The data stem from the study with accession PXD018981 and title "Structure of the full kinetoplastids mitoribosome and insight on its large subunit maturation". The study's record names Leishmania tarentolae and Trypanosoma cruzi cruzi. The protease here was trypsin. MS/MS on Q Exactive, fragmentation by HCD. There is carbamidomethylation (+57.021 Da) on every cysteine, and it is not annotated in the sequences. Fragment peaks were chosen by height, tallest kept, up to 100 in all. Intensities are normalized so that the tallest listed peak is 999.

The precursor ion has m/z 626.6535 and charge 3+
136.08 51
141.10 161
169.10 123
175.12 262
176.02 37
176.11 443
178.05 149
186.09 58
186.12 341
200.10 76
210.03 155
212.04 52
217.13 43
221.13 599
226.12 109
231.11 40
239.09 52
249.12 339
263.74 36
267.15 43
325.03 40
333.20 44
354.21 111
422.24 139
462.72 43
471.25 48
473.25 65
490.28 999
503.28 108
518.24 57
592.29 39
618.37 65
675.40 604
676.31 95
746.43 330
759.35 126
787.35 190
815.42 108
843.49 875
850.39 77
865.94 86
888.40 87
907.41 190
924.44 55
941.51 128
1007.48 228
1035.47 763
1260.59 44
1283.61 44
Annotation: y1 at 175.12; y4 at 490.28; y5 at 618.37; y6 at 675.40; y7 at 746.43; y8 at 843.49; y8²⁺ at 422.24; y15²⁺ at 815.42; y16²⁺ at 865.94; b2 at 249.12; b7 at 850.39; b8 at 907.41; b9 at 1035.47; b9²⁺ at 518.24; b12 at 1260.59; y4-NH3 at 473.25; b2-H2O at 231.11; a2 at 221.13; a9 at 1007.48; internal PA-CO at 141.10; internal PA at 169.10; internal GQ at 186.09; internal GK at 186.12; internal QP at 226.12; internal PAGK at 354.21
Proposed peptide: FTGERVCGQPAGKPFAR
Confidence in the match: high
Alternative assignments: none found
Matched intensity: 76%
Bonds covered: 10 of 16
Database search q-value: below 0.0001
Protein's organism: Leishmania tarentolae
Residues whose order the peaks leave open: G3-C7, P14-A16